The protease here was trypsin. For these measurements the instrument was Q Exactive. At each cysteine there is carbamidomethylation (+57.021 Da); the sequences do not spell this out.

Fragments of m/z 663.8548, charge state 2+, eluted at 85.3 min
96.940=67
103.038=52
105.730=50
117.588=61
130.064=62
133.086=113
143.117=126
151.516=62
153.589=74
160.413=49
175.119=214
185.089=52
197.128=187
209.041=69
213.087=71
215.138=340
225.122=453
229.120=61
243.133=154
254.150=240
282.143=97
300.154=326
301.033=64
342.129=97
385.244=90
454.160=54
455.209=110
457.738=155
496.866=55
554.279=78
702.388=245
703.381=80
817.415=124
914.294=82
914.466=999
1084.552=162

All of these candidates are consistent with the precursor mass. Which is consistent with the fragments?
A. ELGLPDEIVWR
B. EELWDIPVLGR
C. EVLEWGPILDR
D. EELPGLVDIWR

ELGLPDEIVWR, option A. In terms of matched b and y ions, the counts are 7 for A, 1 for B, 2 for C and 1 for D.

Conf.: 0.99
Ion assignments:
* 914.466 = y7
* 225.122 = b2-H2O
* 215.138 = a2
* 300.154 = b3
* 702.388 = y5
* 175.119 = y1
* 457.738 = y7++
* 243.133 = b2
* 817.415 = y6
* 455.209 = int(LPDE)
* 282.143 = b3-H2O
* 342.129 = int(PDE)
* 554.279 = int(PDEIV)
* 213.087 = int(PD)